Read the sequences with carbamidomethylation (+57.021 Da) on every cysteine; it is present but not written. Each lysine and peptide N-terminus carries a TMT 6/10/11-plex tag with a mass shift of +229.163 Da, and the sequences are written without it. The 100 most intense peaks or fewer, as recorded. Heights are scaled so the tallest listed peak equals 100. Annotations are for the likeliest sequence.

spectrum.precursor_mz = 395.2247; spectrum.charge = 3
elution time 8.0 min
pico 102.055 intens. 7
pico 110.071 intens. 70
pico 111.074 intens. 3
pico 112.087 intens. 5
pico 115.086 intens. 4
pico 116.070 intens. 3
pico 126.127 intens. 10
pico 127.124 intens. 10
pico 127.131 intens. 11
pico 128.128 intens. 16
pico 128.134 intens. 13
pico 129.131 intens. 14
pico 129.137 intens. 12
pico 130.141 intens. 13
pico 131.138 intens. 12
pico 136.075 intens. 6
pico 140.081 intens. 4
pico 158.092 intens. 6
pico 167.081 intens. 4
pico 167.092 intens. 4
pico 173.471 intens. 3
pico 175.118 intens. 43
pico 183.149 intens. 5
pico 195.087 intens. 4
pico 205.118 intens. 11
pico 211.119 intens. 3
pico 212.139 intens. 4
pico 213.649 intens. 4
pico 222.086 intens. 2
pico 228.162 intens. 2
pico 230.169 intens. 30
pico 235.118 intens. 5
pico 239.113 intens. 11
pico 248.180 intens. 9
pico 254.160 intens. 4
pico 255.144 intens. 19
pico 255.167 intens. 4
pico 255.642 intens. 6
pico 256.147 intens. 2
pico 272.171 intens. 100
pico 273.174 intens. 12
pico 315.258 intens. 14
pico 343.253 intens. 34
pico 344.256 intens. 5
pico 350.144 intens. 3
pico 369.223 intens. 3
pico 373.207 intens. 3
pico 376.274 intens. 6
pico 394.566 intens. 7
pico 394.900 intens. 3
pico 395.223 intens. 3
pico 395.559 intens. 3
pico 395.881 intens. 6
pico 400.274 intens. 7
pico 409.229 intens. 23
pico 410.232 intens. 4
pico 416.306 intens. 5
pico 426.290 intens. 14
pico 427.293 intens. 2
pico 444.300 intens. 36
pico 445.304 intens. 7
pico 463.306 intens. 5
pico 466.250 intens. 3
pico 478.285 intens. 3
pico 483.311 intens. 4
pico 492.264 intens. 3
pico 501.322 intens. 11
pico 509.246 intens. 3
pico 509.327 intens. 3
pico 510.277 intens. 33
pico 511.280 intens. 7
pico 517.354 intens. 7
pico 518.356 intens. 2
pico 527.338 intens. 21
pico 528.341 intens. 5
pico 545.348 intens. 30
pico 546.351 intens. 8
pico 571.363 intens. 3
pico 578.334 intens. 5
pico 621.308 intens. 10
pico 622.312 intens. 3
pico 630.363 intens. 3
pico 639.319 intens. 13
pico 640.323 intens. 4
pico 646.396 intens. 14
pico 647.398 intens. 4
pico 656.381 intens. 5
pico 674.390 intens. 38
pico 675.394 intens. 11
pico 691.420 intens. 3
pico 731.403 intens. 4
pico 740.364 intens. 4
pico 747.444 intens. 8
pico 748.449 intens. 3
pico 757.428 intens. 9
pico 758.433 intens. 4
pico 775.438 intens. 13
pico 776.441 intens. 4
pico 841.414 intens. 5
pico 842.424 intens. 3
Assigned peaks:
y1	175.12
y2	272.17
y3	409.23
y3++	205.12
y4	510.28
y4++	255.64
y5	639.32
y6	740.36
y7	841.41
b1	343.25
b2	444.30
b3	545.35
b4	674.39
b5	775.44
y1-NH3	158.09
y2-H2O	254.16
y2-NH3	255.14
y4-H2O	492.26
y5-H2O	621.31
b2-H2O	426.29
b3-H2O	527.34
b4-H2O	656.38
b5-H2O	757.43
a1	315.26
a2	416.31
a3	517.35
a4	646.40
a5	747.44
precursor+++	395.22
int(TH-CO)	211.12
int(HP)	235.12
int(TH)	239.11
Imm-E	102.06
Imm-H	110.07
Imm-R-NH3	112.09
whole tag	230.17
reporter	126.13
reporter	127.12
reporter	127.13
reporter	128.13
reporter	128.13
reporter	129.13
reporter	129.14
reporter	130.14
reporter	131.14
Imm-H isotope	111.07
y2-NH3 isotope	256.15
y2 isotope	273.17
b1 isotope	344.26
precursor+++ isotope	395.56
y3 isotope	410.23
b2-H2O isotope	427.29
b2 isotope	445.30
y4 isotope	511.28
a3 isotope	518.36
b3-H2O isotope	528.34
b3 isotope	546.35
y5-H2O isotope	622.31
y5 isotope	640.32
a4 isotope	647.40
b4 isotope	675.39
a5 isotope	748.45
b5-H2O isotope	758.43
b5 isotope	776.44
y7 isotope	842.42
First choice: LTTETHPR
How sure: 99%
Calculated mass: 1182.6560 Da
Error: -3.1 ppm
Share of listed intensity explained: 85%
Bond coverage: 7 of 7
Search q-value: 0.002
From protein: Glucanase (CTHT_0031000, G0S477)
Location: 24-31
Measured neutral mass: 1182.652 Da
Order not shown by the fragments: none

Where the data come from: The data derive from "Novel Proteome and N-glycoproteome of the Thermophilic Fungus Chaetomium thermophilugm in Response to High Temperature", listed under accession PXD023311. Sample source (organism): Thermochaetoides thermophila. Experimental condition: strain: CGMCC 3.17990; material: mycelium; medium: CCM medium; time: 3 days growth; temperature: 30, 50 and 55 °C mixed in one TMT set; fraction: 18. Digestion enzyme: trypsin. The spectra come from Q Exactive Plus, and fragmentation was by HCD.